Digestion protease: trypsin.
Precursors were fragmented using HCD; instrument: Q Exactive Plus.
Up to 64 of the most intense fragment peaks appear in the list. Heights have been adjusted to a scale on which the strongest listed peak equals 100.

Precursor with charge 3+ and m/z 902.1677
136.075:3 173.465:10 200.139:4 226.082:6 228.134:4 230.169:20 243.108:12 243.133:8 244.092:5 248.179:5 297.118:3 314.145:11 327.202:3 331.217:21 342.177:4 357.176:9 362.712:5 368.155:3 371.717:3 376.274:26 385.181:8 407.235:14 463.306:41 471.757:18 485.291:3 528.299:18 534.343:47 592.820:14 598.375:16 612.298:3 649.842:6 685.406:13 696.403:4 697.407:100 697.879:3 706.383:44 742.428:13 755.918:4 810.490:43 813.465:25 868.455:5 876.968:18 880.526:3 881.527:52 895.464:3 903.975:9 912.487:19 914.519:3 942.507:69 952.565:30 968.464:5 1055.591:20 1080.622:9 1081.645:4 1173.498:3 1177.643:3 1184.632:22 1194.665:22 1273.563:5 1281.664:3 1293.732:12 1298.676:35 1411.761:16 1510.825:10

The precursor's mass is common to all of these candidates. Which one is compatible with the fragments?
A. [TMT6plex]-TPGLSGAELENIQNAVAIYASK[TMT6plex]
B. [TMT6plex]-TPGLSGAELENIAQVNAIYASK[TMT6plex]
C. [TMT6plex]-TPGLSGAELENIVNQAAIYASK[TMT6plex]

The answer is C, [TMT6plex]-TPGLSGAELENIVNQAAIYASK[TMT6plex]. Counting the matched b and y ions gives 18 for A, 18 for B and 22 for C.

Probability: 0.99
Peak assignments: 136.075 = imm. Y, 200.139 = int NI-CO, 226.082 = int EN-H2O, 228.134 = int NI, 230.169 = cleaved tag, 243.108 = int NQ, 243.133 = int EL, 244.092 = int EN, 314.145 = int NQA, 327.202 = int NIV, 331.217 = b1+, 342.177 = int VNQ, 357.176 = int LEN, 376.274 = y1+, 385.181 = int NQAA, 463.306 = y2+, 485.291 = b3+, 534.343 = y3+, 598.375 = b4+, 685.406 = b5+, 697.407 = y4+, 742.428 = b6+, 810.490 = y5+, 813.465 = b7+, 881.527 = y6+, 914.519 = a8+, 942.507 = b8+, 952.565 = y7+, 1055.591 = b9+, 1080.622 = y8+, 1177.643 = y9-NH3+, 1184.632 = b10+, 1194.665 = y9+, 1293.732 = y10+, 1298.676 = b11+, 1411.761 = b12+, 1510.825 = b13+